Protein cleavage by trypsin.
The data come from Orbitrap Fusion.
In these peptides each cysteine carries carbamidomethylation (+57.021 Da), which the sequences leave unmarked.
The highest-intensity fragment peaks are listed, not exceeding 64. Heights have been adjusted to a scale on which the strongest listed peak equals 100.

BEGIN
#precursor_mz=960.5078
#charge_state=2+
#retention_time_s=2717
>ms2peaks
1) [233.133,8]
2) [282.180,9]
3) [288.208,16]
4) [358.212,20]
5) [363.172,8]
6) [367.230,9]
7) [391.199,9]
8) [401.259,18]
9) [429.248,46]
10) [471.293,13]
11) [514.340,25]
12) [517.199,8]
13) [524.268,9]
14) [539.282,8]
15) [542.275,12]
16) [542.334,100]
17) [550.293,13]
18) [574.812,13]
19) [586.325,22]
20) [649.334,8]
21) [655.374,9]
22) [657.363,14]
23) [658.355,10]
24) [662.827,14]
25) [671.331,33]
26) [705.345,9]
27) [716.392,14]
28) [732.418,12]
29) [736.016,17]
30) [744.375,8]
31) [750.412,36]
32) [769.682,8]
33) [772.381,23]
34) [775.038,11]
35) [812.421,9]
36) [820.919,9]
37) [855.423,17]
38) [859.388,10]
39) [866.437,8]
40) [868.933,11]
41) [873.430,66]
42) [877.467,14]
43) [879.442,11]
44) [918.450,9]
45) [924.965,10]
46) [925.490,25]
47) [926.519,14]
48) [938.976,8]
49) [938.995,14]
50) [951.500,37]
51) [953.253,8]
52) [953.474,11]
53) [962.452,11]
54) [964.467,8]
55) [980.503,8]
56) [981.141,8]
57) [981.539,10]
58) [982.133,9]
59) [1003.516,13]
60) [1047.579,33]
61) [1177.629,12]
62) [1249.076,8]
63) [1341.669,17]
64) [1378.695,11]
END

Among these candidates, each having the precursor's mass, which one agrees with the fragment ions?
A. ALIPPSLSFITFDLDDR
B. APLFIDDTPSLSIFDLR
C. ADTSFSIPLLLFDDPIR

Select B (APLFIDDTPSLSIFDLR).

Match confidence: near certain, 98%
Peak annotations: 282.180 = b(3); 288.208 = y(2); 358.212 = PLF internal; 429.248 = b(4); 471.293 = PLFI internal; 514.340 = a(5); 542.334 = b(5); 550.293 = y(4); 574.812 = y(10)++; 586.325 = PLFID internal; 657.363 = b(6); 732.418 = y(6)-H2O; 750.412 = y(6); 772.381 = b(7); 855.423 = b(8)-H2O; 873.430 = b(8); 951.500 = precursor-H2O++; 1047.579 = y(9); 1378.695 = y(12)